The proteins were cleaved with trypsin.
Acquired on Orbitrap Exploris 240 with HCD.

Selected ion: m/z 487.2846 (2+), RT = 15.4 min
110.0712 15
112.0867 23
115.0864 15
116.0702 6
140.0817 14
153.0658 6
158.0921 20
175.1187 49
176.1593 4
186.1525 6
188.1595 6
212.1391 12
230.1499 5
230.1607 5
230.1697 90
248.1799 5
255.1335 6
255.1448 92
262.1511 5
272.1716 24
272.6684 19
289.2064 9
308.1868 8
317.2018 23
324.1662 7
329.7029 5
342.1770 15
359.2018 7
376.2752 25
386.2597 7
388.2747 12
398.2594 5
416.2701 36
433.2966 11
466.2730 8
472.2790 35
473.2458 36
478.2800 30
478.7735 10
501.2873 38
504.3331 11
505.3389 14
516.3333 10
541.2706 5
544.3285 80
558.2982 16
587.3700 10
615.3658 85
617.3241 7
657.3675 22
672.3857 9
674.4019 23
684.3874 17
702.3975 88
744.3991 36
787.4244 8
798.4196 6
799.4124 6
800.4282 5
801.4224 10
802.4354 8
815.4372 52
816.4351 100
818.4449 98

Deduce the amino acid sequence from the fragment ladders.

The precursor appears at m/z 487.2846 with charge 2+; its neutral mass is 972.555 Da.

y series (read from the C-terminus; start 19.018, water plus a proton):
y1 175.1187: +156.1009 = R
y2 272.1716: +97.0529 = P
y3 359.2018: +87.0302 = S
y5 558.2982: +199.0964 = possibly A + Q (order not shown)
y6 657.3675: +99.0693 = V
MH+ minus the last y ion: 316.19 = S with the terminal +229.16

b ladder, read from the N-terminal end, beginning with a proton (1.007):
b1 317.2018: +316.1945 = S with the terminal +229.16
b2 416.2701: +99.0683 = V
b3 544.3285: +128.0584 = Q
b4 615.3658: +71.0373 = A
b5 702.3975: +87.0317 = S
Last b ion to whole peptide (MH+, less water): 253.15 = possibly P + R (order not shown)

(tmt)-SVQASPR, calculated mass 972.556 Da, is the peptide that was matched.

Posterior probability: 99%
What each peak is: {"175.1187": "y1", "272.1716": "y2", "359.2018": "y3", "558.2982": "y5", "657.3675": "y6", "317.2018": "b1", "416.2701": "b2", "544.3285": "b3", "615.3658": "b4", "702.3975": "b5", "158.0921": "y1-NH3", "255.1448": "y2-NH3", "342.1770": "y3-NH3", "541.2706": "y5-NH3", "398.2594": "b2-H2O", "684.3874": "b5-H2O", "289.2064": "a1", "388.2747": "a2", "516.3333": "a3", "587.3700": "a4", "674.4019": "a5", "478.2800": "p-H2O 2+", "478.7735": "p-NH3 2+", "112.0867": "imm R-NH3", "230.1697": "tag ion"}